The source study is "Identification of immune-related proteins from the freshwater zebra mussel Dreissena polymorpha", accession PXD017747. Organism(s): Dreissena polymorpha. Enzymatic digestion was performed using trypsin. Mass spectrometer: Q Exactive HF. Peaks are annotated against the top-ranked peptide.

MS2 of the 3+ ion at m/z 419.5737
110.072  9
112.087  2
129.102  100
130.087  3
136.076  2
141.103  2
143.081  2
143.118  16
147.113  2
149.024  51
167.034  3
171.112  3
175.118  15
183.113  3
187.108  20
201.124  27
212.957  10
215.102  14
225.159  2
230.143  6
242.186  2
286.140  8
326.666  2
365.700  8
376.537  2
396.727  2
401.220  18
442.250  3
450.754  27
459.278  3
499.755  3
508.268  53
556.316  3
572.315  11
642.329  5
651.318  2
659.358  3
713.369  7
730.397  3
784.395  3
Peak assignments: y1+ at 175.118, y4+ at 459.278, y4++ at 230.143, y6+ at 659.358, y7+ at 730.397, y7++ at 365.700, y8++ at 401.220, y9++ at 450.754, y10++ at 508.268, y11++ at 572.315, b2+ at 242.186, y4-NH3+ at 442.250, y6-NH3+ at 642.329, y7-NH3+ at 713.369, y10-NH3++ at 499.755, b2-NH3+ at 225.159, internal-DVA at 286.140, immonium R-NH3 at 112.087
Putative peptide: LKDVAAAEAGRR 99%
Molecular formula: C52H93N19O17
Mass error: -0.3 ppm
Intensity explained: 39%
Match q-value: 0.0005
Neutral mass: 1255.699 Da